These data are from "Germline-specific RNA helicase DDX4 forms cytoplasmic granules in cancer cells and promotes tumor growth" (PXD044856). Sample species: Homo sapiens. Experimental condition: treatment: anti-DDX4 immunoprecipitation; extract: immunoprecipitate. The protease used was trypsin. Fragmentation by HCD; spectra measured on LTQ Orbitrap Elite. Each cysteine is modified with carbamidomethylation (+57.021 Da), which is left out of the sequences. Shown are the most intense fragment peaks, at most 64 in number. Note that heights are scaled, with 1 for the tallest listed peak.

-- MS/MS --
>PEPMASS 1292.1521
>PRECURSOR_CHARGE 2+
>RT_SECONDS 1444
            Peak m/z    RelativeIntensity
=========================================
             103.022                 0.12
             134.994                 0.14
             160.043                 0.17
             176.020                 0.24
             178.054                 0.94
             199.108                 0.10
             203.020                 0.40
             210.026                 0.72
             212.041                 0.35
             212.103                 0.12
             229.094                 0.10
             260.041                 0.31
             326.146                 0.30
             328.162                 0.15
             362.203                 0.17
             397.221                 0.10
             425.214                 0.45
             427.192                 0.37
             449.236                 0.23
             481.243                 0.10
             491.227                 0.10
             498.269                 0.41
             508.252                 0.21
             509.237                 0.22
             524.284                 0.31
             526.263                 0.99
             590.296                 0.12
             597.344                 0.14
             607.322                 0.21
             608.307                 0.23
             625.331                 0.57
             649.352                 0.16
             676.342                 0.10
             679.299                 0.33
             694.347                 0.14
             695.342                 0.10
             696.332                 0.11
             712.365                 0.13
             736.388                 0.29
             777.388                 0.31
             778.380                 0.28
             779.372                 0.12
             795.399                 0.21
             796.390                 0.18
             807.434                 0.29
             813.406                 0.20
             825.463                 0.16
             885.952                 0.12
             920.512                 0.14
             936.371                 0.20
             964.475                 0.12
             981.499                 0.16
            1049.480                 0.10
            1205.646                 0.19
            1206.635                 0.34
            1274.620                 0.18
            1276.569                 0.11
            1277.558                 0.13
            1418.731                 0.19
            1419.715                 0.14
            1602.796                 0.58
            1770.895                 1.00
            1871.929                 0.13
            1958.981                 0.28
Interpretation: TPNNVVSTPAPSPDASQLASSLSSQK (prob. 0.99)
Monoisotopic mass: 2582.2824 Da
Error: +2.8 ppm
Explained intensity: 61%
Backbone bonds with an ion: 15 of 25
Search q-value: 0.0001
Source protein: LIM domain only protein 7 (LMO7, Q8WWI1)
Residues: 949-974
Organism: Homo sapiens
Observed mass: 2582.290 Da
Stretches of unproven order: T1-P2, P9-A10, P11-S12, P13-D14, A15-Q17, S21-L22, S24-K26
Ion assignments:
1770.895	y18
526.263	b5
1602.796	y16
625.331	b6
425.214	internal PNNV
498.269	a5
427.192	b4
1206.635	y12
524.284	internal PNNVV
326.146	internal PNN
807.434	y8
736.388	y7
1958.981	y20
449.236	y4
608.307	b6-NH3
509.237	b5-NH3
795.399	b8-H2O
508.252	b5-H2O
607.322	b6-H2O
813.406	b8
1418.731	y14
796.390	b8-NH3
362.203	y3
981.499	b10
649.352	y6
328.162	internal NNV
920.512	y9
694.347	b7-H2O
712.365	b7
1871.929	y19
885.952	y18^2
964.475	b10-NH3
212.103	internal PN
695.342	b7-NH3
229.094	internal NN
199.108	b2